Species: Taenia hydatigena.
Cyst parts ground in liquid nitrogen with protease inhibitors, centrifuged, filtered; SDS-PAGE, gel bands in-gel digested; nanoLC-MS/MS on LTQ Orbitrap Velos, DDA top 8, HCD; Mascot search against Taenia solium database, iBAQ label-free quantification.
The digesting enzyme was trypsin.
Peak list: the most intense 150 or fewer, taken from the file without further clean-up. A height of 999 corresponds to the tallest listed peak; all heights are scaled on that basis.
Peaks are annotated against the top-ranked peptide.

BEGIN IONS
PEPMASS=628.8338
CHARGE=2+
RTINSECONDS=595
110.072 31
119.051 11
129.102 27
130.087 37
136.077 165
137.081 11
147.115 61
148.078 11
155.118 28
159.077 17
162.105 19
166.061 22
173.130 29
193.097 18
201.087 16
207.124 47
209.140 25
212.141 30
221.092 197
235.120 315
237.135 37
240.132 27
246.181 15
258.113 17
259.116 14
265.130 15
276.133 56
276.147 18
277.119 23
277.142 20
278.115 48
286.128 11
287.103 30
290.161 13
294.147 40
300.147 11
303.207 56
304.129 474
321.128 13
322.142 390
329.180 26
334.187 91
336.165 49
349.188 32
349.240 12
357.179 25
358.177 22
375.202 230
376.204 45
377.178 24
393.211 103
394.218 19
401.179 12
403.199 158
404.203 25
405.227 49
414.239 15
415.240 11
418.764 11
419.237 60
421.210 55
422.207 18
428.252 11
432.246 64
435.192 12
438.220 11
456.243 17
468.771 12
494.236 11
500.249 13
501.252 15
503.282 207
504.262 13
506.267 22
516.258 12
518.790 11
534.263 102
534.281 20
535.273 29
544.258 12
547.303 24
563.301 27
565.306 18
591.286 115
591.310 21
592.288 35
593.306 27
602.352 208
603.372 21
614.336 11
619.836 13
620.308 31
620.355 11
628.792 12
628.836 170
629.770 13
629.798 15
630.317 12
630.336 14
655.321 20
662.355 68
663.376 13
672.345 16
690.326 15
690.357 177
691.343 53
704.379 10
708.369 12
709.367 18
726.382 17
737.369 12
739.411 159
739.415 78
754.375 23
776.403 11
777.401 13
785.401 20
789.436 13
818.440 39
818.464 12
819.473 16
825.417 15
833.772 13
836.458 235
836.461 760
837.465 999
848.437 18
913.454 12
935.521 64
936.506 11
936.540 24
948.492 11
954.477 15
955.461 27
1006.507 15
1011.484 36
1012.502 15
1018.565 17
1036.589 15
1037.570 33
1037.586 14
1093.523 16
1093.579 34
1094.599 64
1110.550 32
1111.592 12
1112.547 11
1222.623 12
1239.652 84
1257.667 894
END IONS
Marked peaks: {"110.07": "imm(H)", "129.10": "y1-H2O", "130.09": "y1-NH3", "136.08": "imm(Y)", "137.08": "imm(Y) isotope", "147.12": "y1", "159.08": "GT internal", "193.10": "a2", "201.09": "AE internal", "207.12": "PH-CO internal", "209.14": "HV-CO internal", "221.09": "b2", "235.12": "PH internal", "237.14": "HV internal", "246.18": "y2", "294.15": "a3", "303.21": "y3", "304.13": "b3-H2O", "322.14": "b3", "334.19": "VPH internal", "357.18": "VAEG internal", "393.21": "a4", "394.22": "a4 isotope", "403.20": "b4-H2O", "404.20": "b4-H2O isotope", "405.23": "PHVA internal", "414.24": "y4-H2O", "421.21": "b4", "432.25": "y4", "500.25": "b5-H2O", "503.28": "y5", "518.79": "y10 2+", "547.30": "y11 2+", "591.29": "PHVAEG internal", "592.29": "PHVAEG internal isotope", "602.35": "y6", "619.84": "p-H2O 2+", "628.84": "p 2+", "655.32": "b6", "739.41": "y7", "754.38": "b7", "818.44": "y8-H2O", "825.42": "b8", "836.46": "y8", "935.52": "y9", "954.48": "b9", "1011.48": "b10", "1018.57": "y10-H2O", "1036.59": "y10", "1037.59": "y10 isotope", "1093.58": "y11", "1110.55": "b11"}
Proposed sequence: YGTVPHVAEGVK
Confidence: very high
Modified residues: none
Elemental formula: C57H89N15O17
Intensity explained: 50%
Neutral mass: 1255.653 Da
Order taken from the database: none